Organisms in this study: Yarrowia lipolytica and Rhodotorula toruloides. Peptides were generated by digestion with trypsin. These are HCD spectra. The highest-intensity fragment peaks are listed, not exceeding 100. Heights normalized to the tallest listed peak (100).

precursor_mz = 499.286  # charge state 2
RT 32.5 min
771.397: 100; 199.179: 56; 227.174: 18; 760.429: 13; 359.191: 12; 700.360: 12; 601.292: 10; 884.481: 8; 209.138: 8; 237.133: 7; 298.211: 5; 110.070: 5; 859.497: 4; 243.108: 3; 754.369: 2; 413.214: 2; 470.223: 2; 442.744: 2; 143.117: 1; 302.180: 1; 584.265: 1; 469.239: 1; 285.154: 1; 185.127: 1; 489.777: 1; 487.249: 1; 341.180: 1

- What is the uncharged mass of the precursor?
  Computed: 996.557 Da. Method: (m/z − 1.00728) × 2.

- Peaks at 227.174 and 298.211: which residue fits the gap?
  The peaks are 71.037 apart, matching alanine (A) with residue mass 71.037.

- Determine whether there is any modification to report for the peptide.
  No, there is none to report.

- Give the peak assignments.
  internal-IA: 185.127
a2+: 199.179
b2+: 227.174
internal-NQ: 243.108
internal-AVN: 285.154
b3+: 298.211
y3-H2O+: 341.180
y3+: 359.191
internal-AVNQ: 413.214
y8++: 442.744
y4-H2O+: 469.239
y4-NH3+: 470.223
y4+: 487.249
y5-NH3+: 584.265
y5+: 601.292
y6+: 700.360
y7-NH3+: 754.369
y7+: 771.397
y8+: 884.481

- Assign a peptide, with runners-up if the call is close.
  LIAVNQPDK
Est. probability: 0.99